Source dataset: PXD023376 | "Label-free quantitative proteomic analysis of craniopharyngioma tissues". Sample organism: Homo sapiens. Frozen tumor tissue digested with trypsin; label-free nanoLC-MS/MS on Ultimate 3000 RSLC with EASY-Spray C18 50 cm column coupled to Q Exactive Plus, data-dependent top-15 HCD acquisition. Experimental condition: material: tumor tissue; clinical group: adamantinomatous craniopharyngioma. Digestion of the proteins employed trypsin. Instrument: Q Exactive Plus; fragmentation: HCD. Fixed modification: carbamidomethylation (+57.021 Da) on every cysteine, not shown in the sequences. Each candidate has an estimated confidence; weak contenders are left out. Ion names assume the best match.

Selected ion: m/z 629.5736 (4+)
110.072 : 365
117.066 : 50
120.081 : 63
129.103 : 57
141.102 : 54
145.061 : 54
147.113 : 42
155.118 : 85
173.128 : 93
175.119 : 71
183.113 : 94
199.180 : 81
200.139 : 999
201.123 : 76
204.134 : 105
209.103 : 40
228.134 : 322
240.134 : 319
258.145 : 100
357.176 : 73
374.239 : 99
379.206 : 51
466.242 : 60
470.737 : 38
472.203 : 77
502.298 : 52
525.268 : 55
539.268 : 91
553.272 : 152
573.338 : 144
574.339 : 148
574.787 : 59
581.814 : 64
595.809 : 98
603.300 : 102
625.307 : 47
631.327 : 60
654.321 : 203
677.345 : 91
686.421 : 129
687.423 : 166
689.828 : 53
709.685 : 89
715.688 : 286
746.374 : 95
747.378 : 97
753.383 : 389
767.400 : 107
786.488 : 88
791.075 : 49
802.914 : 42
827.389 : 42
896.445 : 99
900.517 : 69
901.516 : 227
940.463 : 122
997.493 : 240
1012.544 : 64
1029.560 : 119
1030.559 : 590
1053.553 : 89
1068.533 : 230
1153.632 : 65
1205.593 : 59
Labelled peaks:
* 175.119 = y1+
* 379.206 = y3+
* 466.242 = y4+
* 553.272 = y5+
* 654.321 = y6+
* 767.400 = y7+
* 896.445 = y8+
* 997.493 = y9+
* 1068.533 = y10+
* 1205.593 = y11+
* 603.300 = y11++
* 677.345 = y18+++
* 715.688 = y19+++
* 753.383 = y20+++
* 791.075 = y21+++
* 145.061 = b2+
* 258.145 = b3+
* 240.134 = b3-H2O+
* 117.066 = a2+
* 110.072 = imm(H)
* 120.081 = imm(F)
Proposed peptide: GSILDAMRPQQLHATEITSSGFR
Probability correct: 99%
Mods: none | Theoretical neutral mass: 2514.2649 Da | Precursor error: +0.2 ppm | Backbone bonds with an ion: 14 of 22 | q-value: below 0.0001 | Taxon: Homo sapiens | Observed mass: 2514.265 Da | Order not fixed by the main ion series: G1-S2, A6-L12, G21-F22